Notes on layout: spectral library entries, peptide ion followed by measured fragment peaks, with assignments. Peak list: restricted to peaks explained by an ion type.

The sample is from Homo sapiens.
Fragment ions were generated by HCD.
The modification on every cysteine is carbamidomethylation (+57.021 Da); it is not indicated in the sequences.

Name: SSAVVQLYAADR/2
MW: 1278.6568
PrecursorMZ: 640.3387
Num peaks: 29
143.119 8 int AV-CO
157.061 12 b2-H2O
171.113 6 int AV
175.072 2 b2
175.120 20 y1
228.099 56 b3-H2O
228.134 8 int VQ
246.110 43 b3
290.146 6 y2
317.183 24 a4
327.167 12 b4-H2O
327.202 2 int VVQ
345.178 42 b4
361.184 8 y3
409.713 5 y7-H2O²⁺
416.252 6 a5
426.238 5 b5-H2O
432.222 21 y4
444.245 10 b5
554.293 2 b6-H2O
595.285 46 y5
685.393 2 b7
708.370 43 y6
818.420 3 y7-H2O
819.408 14 y7-NH3
836.429 79 y7
935.496 100 y8
1034.569 17 y9
1105.595 3 y10
Match probability: 99%

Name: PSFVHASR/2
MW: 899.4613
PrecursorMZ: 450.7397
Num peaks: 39
110.072 10 imm H
120.082 26 imm F
157.098 26 a2
158.093 3 y1-NH3
167.082 20 b2-H2O
175.120 17 y1
181.109 2 int HA-CO
185.093 27 b2
207.114 12 int SF-CO
209.104 14 int HA
235.108 9 int SF
235.628 28 y4²⁺
237.136 7 int VH
245.126 1 y2-NH3
262.153 9 y2
285.163 9 y5²⁺
296.137 3 int HAS
308.173 4 int VHA
314.151 28 b3-H2O
316.166 3 y3-NH3
332.162 21 b3
333.191 32 y3
358.697 7 y6²⁺
384.206 4 int FVH
393.208 3 y7-H2O²⁺
402.213 14 y7²⁺
403.236 10 a4
431.231 3 b4
453.223 8 y4-NH3
455.243 2 int FVHA
470.250 100 y4
551.310 2 y5-H2O
552.292 3 y5-NH3
569.319 58 y5
698.377 3 y6-H2O
699.368 3 y6-NH3
716.388 58 y6
785.412 9 y7-H2O
803.420 70 y7
Match probability: 99%

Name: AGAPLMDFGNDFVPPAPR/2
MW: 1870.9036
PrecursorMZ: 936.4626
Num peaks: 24
141.101 4 int AP-CO
169.098 4 int AP
175.118 4 y1
183.149 37 int PL-CO
211.144 24 int PL
226.119 4 int GAP
255.144 6 y2-NH3
266.150 9 int PPA
272.172 14 y2
297.156 9 b4
382.246 5 a5
410.241 6 b5
440.261 7 y4
457.211 19 int PLMD
520.287 22 y5-NH3
537.314 100 y5
636.384 7 y6
783.454 16 y7
898.483 7 y8
1012.515 7 y9
1069.541 24 y10
1216.613 17 y11
1331.630 9 y12
1462.670 9 y13
Match probability: 98%